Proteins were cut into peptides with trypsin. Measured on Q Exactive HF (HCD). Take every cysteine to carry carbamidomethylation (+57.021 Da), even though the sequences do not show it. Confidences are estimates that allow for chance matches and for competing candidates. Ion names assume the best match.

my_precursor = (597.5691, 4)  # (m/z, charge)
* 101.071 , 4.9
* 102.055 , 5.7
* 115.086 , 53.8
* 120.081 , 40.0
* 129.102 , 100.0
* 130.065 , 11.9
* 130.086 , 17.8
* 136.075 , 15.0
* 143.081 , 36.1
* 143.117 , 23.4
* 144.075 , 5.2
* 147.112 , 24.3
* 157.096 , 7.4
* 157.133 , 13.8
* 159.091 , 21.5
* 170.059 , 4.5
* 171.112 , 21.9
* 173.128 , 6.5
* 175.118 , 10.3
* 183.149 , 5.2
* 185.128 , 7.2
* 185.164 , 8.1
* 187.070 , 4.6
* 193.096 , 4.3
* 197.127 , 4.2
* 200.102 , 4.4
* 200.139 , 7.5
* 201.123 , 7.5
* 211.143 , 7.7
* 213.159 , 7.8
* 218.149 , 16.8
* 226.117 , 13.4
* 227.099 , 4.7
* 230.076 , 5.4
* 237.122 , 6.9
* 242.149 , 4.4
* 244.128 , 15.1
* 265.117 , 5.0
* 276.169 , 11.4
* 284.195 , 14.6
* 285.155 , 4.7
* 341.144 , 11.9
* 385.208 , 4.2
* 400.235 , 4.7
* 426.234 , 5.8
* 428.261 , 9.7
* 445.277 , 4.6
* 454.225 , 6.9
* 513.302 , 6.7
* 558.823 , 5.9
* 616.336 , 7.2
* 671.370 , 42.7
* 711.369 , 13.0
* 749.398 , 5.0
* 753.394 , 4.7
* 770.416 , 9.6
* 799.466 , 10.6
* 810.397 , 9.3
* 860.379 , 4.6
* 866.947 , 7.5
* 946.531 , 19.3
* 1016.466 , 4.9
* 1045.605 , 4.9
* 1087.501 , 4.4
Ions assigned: 102.06: imm(E); 115.09: a2; 120.08: imm(F); 129.10: y1-18; 130.09: y1-17; 143.08: b2; 143.12: int LG-28; 147.11: y1; 157.10: int GV; 157.13: int AL-28; 159.09: imm(W); 171.11: int LG; 185.13: int AL; 187.07: int DA; 200.14: y2-18; 201.12: y2-17; 218.15: y2; 242.15: int ALG; 244.13: int DK; 276.17: int FK; 341.14: int PEN; 385.21: int LGVD; 400.24: y7(2+); 445.28: y4; 454.23: int PENI; 558.82: y10(2+); 616.34: y11(2+); 671.37: y6; 711.37: y19(3+); 799.47: y7; 810.40: y14(2+); 866.95: y15(2+); 946.53: y8; 1045.61: y9
Best candidate: AALGVDKIDSWDAVFKPENIAK, 99%
PTMs: none
Formula: C109H171N27O33
Calculated mass: 2386.2533 Da
Mass error: -2.5 ppm
Bond coverage: 13 of 21
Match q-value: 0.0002
Neutral mass: 2386.247 Da